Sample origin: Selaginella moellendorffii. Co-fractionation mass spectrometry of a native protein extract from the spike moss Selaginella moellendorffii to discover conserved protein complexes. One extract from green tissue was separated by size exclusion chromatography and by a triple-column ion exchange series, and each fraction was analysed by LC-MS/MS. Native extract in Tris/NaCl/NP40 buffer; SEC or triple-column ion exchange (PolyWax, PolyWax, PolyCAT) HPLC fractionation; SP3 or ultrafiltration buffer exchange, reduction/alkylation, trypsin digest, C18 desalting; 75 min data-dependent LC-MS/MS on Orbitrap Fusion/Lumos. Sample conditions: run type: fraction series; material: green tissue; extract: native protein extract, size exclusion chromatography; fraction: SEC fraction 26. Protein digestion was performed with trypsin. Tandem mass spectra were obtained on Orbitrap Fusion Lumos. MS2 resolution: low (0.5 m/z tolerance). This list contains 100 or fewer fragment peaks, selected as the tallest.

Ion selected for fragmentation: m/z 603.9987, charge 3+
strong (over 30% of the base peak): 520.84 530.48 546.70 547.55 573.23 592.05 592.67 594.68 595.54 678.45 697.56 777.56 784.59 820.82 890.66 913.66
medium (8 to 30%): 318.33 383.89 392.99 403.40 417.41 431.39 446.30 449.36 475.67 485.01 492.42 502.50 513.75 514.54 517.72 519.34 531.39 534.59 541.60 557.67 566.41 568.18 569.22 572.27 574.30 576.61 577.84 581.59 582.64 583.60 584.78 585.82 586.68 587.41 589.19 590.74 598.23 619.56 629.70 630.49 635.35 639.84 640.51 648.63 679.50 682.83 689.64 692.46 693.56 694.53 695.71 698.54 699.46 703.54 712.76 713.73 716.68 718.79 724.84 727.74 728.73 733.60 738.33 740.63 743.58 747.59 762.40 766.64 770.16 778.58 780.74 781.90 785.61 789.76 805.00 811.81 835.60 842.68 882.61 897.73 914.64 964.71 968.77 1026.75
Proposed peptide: GLTDKDIVALSGGHTLGR (prob. 0.99)
Chemical formula: C77H132N24O26; Monoisotopic mass: 1808.9745 Da; Error: -0.1 ppm; Share of listed intensity explained: 29%; Bond coverage: 13 of 17; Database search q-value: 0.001; Observed mass: 1808.974 Da; Cleavage: one end was not made by the enzyme
Ion assignments:
ion	m/z
y8	784.59
y16+++	547.55
y7	697.56
y16++	820.82
b9	913.66
y8 iso1	785.61
y15++	770.16
y5	583.60
y10++	485.01
b8	842.68
y14++	712.76
b7	743.58
y7 iso1	698.54
y13++	648.63
y6	640.51
b15++	733.60
y4	446.30
y11++	534.59
y9	897.73
b9 iso1	914.64
y10	968.77
b11++	557.67
b10	1026.75
y5 iso1	584.78